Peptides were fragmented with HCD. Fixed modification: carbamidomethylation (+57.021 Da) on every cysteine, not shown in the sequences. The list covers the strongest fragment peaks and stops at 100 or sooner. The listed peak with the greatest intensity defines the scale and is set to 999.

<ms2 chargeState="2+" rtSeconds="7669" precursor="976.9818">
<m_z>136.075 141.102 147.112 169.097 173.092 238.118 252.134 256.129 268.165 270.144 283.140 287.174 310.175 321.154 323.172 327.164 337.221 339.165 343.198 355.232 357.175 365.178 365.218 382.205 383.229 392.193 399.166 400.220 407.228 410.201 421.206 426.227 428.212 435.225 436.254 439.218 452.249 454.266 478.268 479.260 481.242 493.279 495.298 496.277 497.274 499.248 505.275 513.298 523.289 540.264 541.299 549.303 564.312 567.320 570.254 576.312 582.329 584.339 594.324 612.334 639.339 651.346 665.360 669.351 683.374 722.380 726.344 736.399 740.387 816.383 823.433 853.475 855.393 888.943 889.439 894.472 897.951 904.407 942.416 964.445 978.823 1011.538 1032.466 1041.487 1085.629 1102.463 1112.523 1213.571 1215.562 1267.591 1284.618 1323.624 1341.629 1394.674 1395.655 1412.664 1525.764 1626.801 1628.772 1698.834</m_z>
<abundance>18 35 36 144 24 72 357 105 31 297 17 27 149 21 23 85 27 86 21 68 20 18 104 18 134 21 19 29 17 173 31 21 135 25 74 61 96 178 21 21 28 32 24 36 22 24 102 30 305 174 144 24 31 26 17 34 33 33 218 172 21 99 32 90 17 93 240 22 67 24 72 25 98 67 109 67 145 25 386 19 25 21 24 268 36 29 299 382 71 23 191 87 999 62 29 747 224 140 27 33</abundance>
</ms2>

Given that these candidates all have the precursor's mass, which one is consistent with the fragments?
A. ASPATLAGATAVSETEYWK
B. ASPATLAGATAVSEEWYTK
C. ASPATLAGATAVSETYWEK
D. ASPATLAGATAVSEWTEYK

D. Matching the b and y ions to the spectrum gives 21 for A, 21 for B, 21 for C and 24 for D.

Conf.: 99%
Fragment ions: 147.112: y1+ +K; 310.175: y2+ +Y; 439.218: y3+ +E; 540.264: y4+ +T; 726.344: y5+ +W; 855.393: y6+ +E; 942.416: y7+ +S; 1041.487: y8+ +V; 1112.523: y9+ +A; 1213.571: y10+ +T; 1284.618: y11+ +A; 1341.629: y12+ +G; 1412.664: y13+ +A; 1525.764: y14+ +L; 1626.801: y15+ +T; 897.951: y17++ +PA; 256.129: b3+ +ASP; 327.164: b4+ +A; 428.212: b5+ +T; 541.299: b6+ +L; 612.334: b7+ +A; 669.351: b8+ +G; 740.387: b9+ +A; 1011.538: b12+ +TAV; 421.206: y3-H2O+; 1267.591: y11-NH3+; 1323.624: y12-H2O+; 1395.655: y13-NH3+; 888.943: y17-H2O++; 889.439: y17-NH3++; 238.118: b3-H2O+; 410.201: b5-H2O+; 523.289: b6-H2O+; 594.324: b7-H2O+; 651.346: b8-H2O+; 722.380: b9-H2O+; 823.433: b10-H2O+; 894.472: b11-H2O+; 400.220: a5+; 513.298: a6+; 584.339: a7+; 141.102: PA-CO internal; 169.097: PA internal; 173.092: AT internal; 252.134: PAT-H2O internal; 270.144: PAT internal; 343.198: TLAG internal; 357.175: SPAT internal; 383.229: PATL internal; 454.266: PATLA internal; 136.075: Imm-Y